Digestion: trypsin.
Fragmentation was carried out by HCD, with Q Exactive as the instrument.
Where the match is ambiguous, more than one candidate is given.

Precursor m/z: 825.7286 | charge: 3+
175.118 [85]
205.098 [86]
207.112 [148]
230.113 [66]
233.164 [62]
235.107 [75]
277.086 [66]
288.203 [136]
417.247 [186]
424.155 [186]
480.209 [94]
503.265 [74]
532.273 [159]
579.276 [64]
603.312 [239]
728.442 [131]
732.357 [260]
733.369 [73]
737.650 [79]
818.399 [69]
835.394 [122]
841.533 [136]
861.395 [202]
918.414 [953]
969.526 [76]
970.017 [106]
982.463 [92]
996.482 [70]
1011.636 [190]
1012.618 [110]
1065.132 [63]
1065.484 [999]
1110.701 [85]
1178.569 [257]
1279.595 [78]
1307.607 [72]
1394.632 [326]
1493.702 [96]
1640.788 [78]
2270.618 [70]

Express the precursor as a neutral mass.
2474.164 Da = 3 × (m/z − 1.00728).

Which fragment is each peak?
175.118 = y1 +R | 288.203 = y2 +L | 417.247 = y3 +E | 532.273 = y4 +D | 603.312 = y5 +A | 732.357 = y6 +E | 861.395 = y7 +E | 918.414 = y8 +G | 1065.484 = y9 +F | 1178.569 = y10 +I | 1307.607 = y11 +E | 1394.632 = y12 +S | 1493.702 = y13 +V | 1640.788 = y14 +F | 235.107 = b2 +AY | 480.209 = b5 +SSA | 579.276 = b6 +V | 835.394 = b10 | 982.463 = b11 +F | 1279.595 = b14-H2O | 207.112 = a2 | 205.098 = int FG

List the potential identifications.
AYSSAVGAGAFVSEIFGEEADELR
Estimated confidence: 0.99
Likely interfering peptide: M[Oxidation]EFITYETEGFVGILTINRPK, charge 3, m/z 825.43; its peaks: 277.086 = b2 | 424.155 = b3 | 728.442 = y6 | 1011.636 = y9 | 1110.701 = y10